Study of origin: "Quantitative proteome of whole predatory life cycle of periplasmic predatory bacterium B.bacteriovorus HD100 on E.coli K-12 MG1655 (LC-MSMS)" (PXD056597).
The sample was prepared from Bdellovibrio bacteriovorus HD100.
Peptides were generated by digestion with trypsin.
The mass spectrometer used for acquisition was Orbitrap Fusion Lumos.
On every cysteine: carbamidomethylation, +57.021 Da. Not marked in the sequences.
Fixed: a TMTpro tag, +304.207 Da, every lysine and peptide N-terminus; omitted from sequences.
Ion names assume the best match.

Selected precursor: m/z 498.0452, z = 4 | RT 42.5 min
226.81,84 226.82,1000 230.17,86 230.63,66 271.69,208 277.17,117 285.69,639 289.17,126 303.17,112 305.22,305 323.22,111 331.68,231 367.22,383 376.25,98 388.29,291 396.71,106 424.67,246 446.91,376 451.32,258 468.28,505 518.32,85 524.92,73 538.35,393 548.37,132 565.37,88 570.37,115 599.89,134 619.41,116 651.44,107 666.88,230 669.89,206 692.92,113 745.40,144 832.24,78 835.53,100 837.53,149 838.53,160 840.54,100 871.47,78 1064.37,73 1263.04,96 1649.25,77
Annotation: {"451.32": "y1 +K", "538.35": "y2 +S", "651.44": "y3 +I", "599.89": "y5^2+ +KD", "692.92": "y7^2+ +GE", "468.28": "b1 +Y", "303.17": "b2^2+ +H", "331.68": "b3^2+ +G", "446.91": "b6^3+ +EKD", "305.22": "tag ion"}
Putative peptide: YHGEKDISK
Confidence in the match: confident, 99%
PTMs: only the fixed ones
Calculated monoisotopic mass: 1988.1513 Da
Mass error: +0.2 ppm
Protein match: Acriflavin resistance protein (B9G79_12980, A0A1Z3NAF2)
Protein positions: 946-954
Stretches of unproven order: K5-D6